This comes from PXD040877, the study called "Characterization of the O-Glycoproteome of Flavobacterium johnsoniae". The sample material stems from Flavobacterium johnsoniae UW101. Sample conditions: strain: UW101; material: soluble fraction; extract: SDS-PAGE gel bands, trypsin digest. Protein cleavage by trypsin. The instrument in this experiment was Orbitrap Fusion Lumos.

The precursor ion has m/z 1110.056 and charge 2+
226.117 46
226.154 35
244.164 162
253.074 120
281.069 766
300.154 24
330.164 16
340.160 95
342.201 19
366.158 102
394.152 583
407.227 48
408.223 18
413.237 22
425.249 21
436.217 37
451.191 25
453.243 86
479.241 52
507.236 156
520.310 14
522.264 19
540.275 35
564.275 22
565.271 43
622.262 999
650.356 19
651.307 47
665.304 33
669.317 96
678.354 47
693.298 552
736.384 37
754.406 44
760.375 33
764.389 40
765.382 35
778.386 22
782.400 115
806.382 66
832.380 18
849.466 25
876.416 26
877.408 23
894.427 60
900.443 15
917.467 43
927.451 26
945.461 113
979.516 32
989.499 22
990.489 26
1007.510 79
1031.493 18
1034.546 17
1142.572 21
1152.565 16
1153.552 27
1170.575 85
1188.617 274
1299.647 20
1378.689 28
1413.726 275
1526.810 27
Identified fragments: y2 at 244.164, y3 at 407.227, y4 at 520.310, y6 at 736.384, y7 at 849.466, y9 at 1034.546, y11 at 1188.617, y13 at 1413.726, y14 at 1526.810, b2 at 281.069, b3 at 394.152, b4 at 507.236, b5 at 622.262, b6 at 693.298, b7 at 806.382, b9 at 1031.493, y2-H2O at 226.154, y12-NH3 at 1299.647, a2 at 253.074, a3 at 366.158, a4 at 479.241, a6 at 665.304, a7 at 778.386, int. PQ at 226.117, int. LDA at 300.154, int. LSE at 330.164, int. QPGG at 340.160, int. ILD at 342.201, int. ILDA at 413.237, int. PGGQL at 453.243, int. PGGQLS at 540.275, int. PQPGGQ at 565.271
Putative peptide: C(pyrocam)HILDALPQPGGQLSELYPK
Confidence: 75%